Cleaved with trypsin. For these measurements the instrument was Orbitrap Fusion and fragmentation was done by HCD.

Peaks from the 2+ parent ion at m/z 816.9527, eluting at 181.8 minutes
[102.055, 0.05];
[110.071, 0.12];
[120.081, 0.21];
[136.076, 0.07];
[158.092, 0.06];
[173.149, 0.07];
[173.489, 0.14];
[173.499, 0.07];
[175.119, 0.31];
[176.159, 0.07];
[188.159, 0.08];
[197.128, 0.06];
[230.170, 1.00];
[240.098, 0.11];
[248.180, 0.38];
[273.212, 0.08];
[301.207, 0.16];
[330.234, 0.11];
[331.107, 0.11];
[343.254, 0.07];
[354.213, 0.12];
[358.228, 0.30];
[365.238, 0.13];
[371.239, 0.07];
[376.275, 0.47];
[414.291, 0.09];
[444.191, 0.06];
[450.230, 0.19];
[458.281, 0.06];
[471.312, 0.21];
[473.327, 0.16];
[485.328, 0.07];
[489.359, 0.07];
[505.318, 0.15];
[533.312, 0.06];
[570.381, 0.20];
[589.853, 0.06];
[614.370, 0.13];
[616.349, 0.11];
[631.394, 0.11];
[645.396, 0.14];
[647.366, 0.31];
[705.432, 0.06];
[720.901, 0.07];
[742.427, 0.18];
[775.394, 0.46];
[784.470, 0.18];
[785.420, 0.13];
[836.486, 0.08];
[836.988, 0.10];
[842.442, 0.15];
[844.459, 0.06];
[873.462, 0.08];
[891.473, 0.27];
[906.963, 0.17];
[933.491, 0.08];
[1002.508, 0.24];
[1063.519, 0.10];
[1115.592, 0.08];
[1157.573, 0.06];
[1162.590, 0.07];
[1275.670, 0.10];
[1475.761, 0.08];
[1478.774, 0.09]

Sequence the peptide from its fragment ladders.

The precursor ion (m/z 816.9527, charge 2+) has a neutral mass of 1631.891 Da.

y ladder, read from the C-terminal end, beginning with water plus a proton (19.018):
y1 175.119: +156.101 = R
y3 371.239: +196.120 = a gap, perhaps P + V
y5 631.394: +260.155 = a gap, perhaps F + L/I
y7 891.473: +260.079 = a gap, perhaps E + M
y9 1063.519: +172.046 = a gap, perhaps D + G
y10 1162.590: +99.071 = V
y11 1275.670: +113.080 = L/I
Difference between MH+ and the last y ion: 357.23 = Q with the terminal +229.16

b ions, from the N-terminus, starting at a proton (1.007):
b1 358.228: +357.221 = Q with the terminal +229.16
b2 471.312: +113.084 = L/I
b3 570.381: +99.069 = V
b5 742.427: +172.046 = a gap, perhaps D + G
b6 873.462: +131.035 = M
b7 1002.508: +129.046 = E
b8 1115.592: +113.084 = L/I

The complement of y 371.239 lies 147.07 from b 1115.592: F

Reading, N- to C-terminus: [+229.1629]-QLV(172.046 Da)MELF(196.120 Da)R (unresolved stretches are given as masses). L stands for leucine or isoleucine, which have the same mass.

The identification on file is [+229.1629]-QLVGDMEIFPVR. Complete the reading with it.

- GD: calculated 172.048, observed 172.046
- PV: calculated 196.121, observed 196.120
Total: 1631.891 Da calculated, 1631.891 Da from the precursor.

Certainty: secure
Peaks accounted for:
102.055  immonium E
120.081  immonium F
158.092  y1-NH3+
175.119  y1+
230.170  intact tag
330.234  a1+
354.213  y3-NH3+
358.228  b1+
371.239  y3+
471.312  b2+
570.381  b3+
614.370  y5-NH3+
631.394  y5+
742.427  b5+
873.462  b6+
891.473  y7+
1002.508  b7+
1063.519  y9+
1115.592  b8+
1162.590  y10+
1275.670  y11+